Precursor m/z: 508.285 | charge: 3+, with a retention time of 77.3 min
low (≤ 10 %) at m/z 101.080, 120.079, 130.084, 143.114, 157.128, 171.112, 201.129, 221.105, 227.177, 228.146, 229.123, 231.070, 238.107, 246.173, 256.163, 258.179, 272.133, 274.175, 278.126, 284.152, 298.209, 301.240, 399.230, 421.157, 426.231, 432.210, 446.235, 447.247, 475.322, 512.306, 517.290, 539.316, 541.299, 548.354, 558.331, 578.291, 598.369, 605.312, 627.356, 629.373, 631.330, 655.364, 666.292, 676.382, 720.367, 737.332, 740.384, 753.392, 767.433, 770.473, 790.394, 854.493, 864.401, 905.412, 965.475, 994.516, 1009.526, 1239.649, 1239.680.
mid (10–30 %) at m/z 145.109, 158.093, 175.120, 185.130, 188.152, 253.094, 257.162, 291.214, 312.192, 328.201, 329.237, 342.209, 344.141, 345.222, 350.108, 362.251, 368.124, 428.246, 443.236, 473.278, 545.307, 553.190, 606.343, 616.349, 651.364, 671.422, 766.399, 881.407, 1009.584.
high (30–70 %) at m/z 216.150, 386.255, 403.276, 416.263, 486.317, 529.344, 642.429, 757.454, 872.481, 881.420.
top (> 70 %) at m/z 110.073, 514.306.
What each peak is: 175.12 [y1]; 345.22 [y3]; 416.26 [y4]; 529.34 [y5]; 642.43 [y6]; 757.45 [y7]; 872.48 [y8]; 1009.53 [y9]; 216.15 [b1]; 329.24 [b2]; 386.26 [b3]; 514.31 [b4]; 651.36 [b5]; 766.40 [b6]; 881.42 [b7]; 994.52 [b8]; 158.09 [y1-NH3]; 257.16 [y2-NH3]; 328.20 [y3-NH3]; 399.23 [y4-NH3]; 864.40 [b7-NH3]; 432.21 [b7-H2O++]; 188.15 [a1]; 301.24 [a2]; 486.32 [a4]; 171.11 [IG internal]; 185.13 [LA internal]; 227.18 [LL internal]; 253.09 [HD internal]; 256.16 [LAA internal]; 110.07 [immonium H]; 145.11 [intact tag]
Matches:
1. [+144.1021]-AIGQHDDLLAAVR, probability 99%
Modifications: an iTRAQ 4-plex tag on the N-terminus
Explained intensity: 57%
Bonds covered: 11 of 12
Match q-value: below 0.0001
Protein's organism: Acidithiobacillus ferrooxidans

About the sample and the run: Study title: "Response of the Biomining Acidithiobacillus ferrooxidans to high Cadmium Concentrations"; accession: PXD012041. Organism(s): Acidithiobacillus ferrooxidans ATCC 53993. Recorded for this sample: strain: ATCC 53993; material: cells; itraq mix: control (114), adapted to 100 mM CdSO4 (115), 60 min shock in 75 mM CdSO4 (116). Protease used: trypsin. Acquisition was done on TripleTOF 5600.